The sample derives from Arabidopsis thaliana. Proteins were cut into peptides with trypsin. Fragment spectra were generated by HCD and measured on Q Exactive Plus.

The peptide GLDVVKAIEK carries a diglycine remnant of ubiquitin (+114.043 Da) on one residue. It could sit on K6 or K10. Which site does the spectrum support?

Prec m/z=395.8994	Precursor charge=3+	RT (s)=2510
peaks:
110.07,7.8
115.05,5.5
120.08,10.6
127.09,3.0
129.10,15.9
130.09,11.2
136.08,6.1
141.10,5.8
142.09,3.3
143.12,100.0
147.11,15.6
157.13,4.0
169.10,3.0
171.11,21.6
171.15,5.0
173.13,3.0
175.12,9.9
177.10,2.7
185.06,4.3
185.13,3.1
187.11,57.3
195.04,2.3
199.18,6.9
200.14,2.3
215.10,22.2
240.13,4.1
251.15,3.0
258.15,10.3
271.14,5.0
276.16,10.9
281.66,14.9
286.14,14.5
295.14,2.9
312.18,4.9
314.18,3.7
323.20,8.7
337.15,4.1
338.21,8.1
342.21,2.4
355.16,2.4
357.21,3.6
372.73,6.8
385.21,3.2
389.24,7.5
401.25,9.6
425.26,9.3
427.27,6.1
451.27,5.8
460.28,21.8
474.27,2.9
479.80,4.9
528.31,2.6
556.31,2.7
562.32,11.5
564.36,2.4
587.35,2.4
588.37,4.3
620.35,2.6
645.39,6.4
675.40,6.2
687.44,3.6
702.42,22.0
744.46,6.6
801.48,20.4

K6 is the modified position, so the peptide reads GLDVVK(+114.04)AIEK. K6 accounts for y1 at 147.11, y2 at 276.16 and y4 at 460.28, which K10 cannot do.

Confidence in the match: 0.99
Identified fragments:
- 129.10: y1-H2O
- 130.09: y1-NH3
- 143.12: a2
- 147.11: y1
- 157.13: internal-AI-CO
- 171.11: b2
- 185.13: internal-AI
- 187.11: internal-DV-CO
- 215.10: internal-DV
- 258.15: a3
- 276.16: y2
- 286.14: b3
- 342.21: internal-VK(+114.04)
- 357.21: a4
- 385.21: b4
- 389.24: y3
- 401.25: y6++
- 427.27: internal-K(+114.04)AI
- 460.28: y4
- 556.31: internal-DVVK(+114.04)
- 702.42: y5
- 801.48: y6